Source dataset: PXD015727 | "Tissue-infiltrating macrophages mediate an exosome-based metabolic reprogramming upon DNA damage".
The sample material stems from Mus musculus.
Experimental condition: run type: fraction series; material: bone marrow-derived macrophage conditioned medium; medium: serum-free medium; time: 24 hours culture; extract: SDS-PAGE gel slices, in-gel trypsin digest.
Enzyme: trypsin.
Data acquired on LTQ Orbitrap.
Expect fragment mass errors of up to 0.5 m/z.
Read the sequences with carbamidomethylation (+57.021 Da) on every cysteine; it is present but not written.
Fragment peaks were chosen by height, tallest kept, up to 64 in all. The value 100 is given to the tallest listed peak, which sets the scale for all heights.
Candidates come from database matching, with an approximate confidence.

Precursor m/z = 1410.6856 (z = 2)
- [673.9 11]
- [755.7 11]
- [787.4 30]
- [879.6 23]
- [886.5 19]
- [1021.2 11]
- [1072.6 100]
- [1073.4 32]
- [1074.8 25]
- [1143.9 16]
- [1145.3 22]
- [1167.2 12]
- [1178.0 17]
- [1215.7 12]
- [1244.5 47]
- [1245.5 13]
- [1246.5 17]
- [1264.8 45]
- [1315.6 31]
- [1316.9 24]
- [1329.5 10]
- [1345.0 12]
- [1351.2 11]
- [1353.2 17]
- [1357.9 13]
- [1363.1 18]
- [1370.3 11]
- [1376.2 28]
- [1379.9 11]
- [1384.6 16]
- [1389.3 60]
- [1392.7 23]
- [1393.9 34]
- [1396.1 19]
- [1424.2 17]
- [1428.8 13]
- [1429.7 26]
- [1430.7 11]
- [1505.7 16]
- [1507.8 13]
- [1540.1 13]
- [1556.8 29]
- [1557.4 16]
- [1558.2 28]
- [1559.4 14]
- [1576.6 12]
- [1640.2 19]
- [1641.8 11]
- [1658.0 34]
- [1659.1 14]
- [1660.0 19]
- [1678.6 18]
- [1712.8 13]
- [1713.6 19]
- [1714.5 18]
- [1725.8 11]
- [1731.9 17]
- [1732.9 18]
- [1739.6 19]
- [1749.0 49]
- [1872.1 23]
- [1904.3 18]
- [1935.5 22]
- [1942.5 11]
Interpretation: M[Oxidation]QDQDEDATLTQLATAWVNLAVGGEK
Posterior probability: 90%
Share of listed intensity explained: 46%
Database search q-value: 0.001
From protein: Coatomer subunit epsilon (Cope, O89079)
Organism: Mus musculus
Neutral mass: 2819.357 Da
Peak labels: 787.4 = y8; 886.5 = y9; 1072.6 = y10; 1073.4 = y10 isotope; 1143.9 = y11; 1145.3 = b10-H2O; 1215.7 = y23 2+; 1244.5 = y12; 1245.5 = y12 isotope; 1246.5 = b11-H2O; 1264.8 = b11; 1315.6 = y13; 1392.7 = b12; 1428.8 = y14; 1505.7 = b13; 1556.8 = y15; 1576.6 = b14; 1658.0 = y16; 1659.1 = y16 isotope; 1731.9 = b16-NH3; 1732.9 = b16-NH3 isotope; 1749.0 = b16; 1872.1 = y18